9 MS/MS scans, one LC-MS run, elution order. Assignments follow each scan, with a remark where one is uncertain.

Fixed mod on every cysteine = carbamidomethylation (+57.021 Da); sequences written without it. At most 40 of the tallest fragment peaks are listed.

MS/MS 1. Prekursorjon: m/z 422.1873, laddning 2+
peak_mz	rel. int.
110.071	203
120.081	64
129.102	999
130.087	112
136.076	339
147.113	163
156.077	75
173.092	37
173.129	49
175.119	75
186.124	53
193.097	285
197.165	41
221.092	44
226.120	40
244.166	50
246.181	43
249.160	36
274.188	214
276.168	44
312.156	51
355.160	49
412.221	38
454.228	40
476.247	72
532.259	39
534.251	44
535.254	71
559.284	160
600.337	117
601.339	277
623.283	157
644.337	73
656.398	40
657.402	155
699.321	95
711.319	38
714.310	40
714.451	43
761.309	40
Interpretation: GYM(ox)SDVR (prob. 98%)
Formula: C34H54N10O13S
Theoretical neutral mass: 842.3593 Da
Error: +0.9 ppm
Intensity explained: 29%
Observed mass: 842.360 Da
Fragment ions: 136.076 = Y immonium, 175.119 = y1, 193.097 = a2, 221.092 = b2, 274.188 = y2, 476.247 = y4, 559.284 = y5-CH4SO, 623.283 = y5

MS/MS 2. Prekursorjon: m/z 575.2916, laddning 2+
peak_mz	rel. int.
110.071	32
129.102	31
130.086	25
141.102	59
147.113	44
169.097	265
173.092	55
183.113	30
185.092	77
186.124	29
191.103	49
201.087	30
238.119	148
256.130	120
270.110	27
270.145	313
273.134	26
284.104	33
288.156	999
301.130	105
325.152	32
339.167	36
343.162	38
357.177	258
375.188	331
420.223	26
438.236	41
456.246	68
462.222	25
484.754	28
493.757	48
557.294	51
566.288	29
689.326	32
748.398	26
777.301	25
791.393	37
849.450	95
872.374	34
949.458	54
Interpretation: YHTCGGTLIK (prob. 90%)
Formula: C50H80N14O15S
Theoretical neutral mass: 1148.5648 Da
Error: +3.3 ppm
Intensity explained: 14%
Observed mass: 1148.569 Da
Fragment ions: 110.071 = H immonium, 129.102 = y1-H2O, 130.086 = y1-NH3, 147.113 = y1, 273.134 = a2, 301.130 = b2, 484.754 = y9-H2O^2, 493.757 = y9^2, 566.288 = precursor-H2O^2, 748.398 = y7, 777.301 = b7, 849.450 = y8, 872.374 = b8-H2O

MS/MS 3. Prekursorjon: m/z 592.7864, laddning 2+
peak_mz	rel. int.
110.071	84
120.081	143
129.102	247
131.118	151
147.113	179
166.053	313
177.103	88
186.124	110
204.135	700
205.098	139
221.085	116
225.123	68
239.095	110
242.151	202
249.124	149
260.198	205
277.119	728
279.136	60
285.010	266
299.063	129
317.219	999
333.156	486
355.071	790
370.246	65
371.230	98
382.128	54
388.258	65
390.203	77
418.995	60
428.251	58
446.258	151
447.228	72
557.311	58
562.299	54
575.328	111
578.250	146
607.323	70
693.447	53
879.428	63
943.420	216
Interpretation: LQVEHPVSEM(ox) (prob. 55%)
Observed mass: 1183.558 Da
Fragment ions: 110.071 = H immonium, 166.053 = y1, 225.123 = b2-NH3, 242.151 = b2, 382.128 = y3, 578.250 = y5, 607.323 = b5, 879.428 = y8-CH4SO, 943.420 = y8

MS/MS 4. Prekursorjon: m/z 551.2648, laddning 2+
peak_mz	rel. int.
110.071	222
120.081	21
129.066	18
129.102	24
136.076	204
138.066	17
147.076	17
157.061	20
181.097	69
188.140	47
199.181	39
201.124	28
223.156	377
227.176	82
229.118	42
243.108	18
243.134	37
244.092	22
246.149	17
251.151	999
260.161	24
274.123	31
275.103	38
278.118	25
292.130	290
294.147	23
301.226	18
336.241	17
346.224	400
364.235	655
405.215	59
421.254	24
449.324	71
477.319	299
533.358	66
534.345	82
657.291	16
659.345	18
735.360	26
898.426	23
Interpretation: VENQEGAQNL (prob. 45%)
Observed mass: 1100.515 Da
Fragment ions: 201.124 = a2, 229.118 = b2, 246.149 = y2, 657.291 = b6

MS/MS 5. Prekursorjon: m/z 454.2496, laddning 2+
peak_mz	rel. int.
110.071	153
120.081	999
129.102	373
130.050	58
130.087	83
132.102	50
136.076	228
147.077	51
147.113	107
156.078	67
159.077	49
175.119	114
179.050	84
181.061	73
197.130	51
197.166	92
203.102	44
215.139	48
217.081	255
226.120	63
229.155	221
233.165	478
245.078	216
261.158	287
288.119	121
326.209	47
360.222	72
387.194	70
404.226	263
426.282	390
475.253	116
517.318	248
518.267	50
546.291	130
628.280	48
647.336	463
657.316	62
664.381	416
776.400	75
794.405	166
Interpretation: LFTADVNK (prob. 99%)
Formula: C41H66N10O13
Theoretical neutral mass: 906.4811 Da
Error: +3.9 ppm
Intensity explained: 50%
Observed mass: 906.485 Da
Fragment ions: 120.081 = F immonium, 129.102 = y1-H2O, 130.087 = y1-NH3, 147.113 = y1, 233.165 = a2, 261.158 = b2, 288.119 = internal TAD, 360.222 = y3, 475.253 = y4, 546.291 = y5, 647.336 = b6, 776.400 = y7-H2O, 794.405 = y7

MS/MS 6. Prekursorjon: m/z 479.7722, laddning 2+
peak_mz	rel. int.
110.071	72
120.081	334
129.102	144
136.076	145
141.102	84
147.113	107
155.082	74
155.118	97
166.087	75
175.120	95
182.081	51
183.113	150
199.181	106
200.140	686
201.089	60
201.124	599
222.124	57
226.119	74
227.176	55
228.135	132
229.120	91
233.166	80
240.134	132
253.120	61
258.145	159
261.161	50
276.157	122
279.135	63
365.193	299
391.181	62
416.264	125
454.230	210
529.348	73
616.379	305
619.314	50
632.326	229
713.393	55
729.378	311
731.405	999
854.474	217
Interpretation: NIDSIIQR (prob. 99%)
Formula: C40H71N13O14
Theoretical neutral mass: 957.5243 Da
Error: +5.7 ppm
Intensity explained: 36%
Observed mass: 957.530 Da
Fragment ions: 175.120 = y1, 200.140 = a2, 228.135 = b2, 416.264 = y3, 529.348 = y4, 616.379 = y5, 713.393 = y6-H2O, 731.405 = y6

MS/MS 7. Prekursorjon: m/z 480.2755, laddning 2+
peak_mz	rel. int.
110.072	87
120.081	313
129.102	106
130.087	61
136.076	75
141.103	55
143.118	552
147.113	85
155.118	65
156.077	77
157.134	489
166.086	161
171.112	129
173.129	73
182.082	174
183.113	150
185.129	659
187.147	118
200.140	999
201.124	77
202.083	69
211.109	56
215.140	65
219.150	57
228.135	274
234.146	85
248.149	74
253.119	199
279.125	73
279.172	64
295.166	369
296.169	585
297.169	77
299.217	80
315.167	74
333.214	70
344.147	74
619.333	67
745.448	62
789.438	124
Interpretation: GIEDVIVSK (prob. 70%)
Observed mass: 958.536 Da
Fragment ions: 129.102 = y1-H2O, 130.087 = y1-NH3, 143.118 = a2, 147.113 = y1, 171.112 = b2, 215.140 = y4-NH3^2, 234.146 = y2, 333.214 = y3, 789.438 = y7

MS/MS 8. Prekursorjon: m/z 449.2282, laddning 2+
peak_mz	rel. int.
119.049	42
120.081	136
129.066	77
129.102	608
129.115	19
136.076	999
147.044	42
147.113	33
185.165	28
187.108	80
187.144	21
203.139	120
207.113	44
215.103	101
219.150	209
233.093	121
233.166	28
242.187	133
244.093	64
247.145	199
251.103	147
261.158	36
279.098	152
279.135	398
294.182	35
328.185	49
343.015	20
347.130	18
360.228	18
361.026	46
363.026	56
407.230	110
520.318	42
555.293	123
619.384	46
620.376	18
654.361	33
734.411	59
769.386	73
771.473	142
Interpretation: GADVGGFFK (prob. 85%)
Formula: C42H60N10O12
Theoretical neutral mass: 896.4392 Da
Error: +2.9 ppm
Intensity explained: 25%
Observed mass: 896.442 Da
Fragment ions: 120.081 = F immonium, 129.066 = b2, 129.102 = y1-H2O, 147.113 = y1, 244.093 = b3, 294.182 = y2, 555.293 = y5, 654.361 = y6, 769.386 = y7

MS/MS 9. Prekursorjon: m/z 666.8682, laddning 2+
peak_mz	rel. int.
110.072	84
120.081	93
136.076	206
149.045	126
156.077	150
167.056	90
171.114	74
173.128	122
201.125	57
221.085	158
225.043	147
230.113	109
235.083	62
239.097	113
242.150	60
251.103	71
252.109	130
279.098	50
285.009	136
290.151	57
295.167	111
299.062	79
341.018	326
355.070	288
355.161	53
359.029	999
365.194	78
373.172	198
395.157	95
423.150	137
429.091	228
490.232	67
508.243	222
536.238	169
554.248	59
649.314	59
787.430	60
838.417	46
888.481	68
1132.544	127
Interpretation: NHLLGTSDIIIH (prob. 70%)
Observed mass: 1331.722 Da
Fragment ions: 110.072 = H immonium, 156.077 = y1, 235.083 = b2-NH3, 252.109 = b2, 365.194 = b3, 838.417 = b8

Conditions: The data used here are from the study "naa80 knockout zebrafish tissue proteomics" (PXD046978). Taxon: Danio rerio. Conditions of this sample: material: gut; genotype: wild type. Protease for the digest: trypsin. Data were collected with HCD fragmentation on Orbitrap Exploris 480.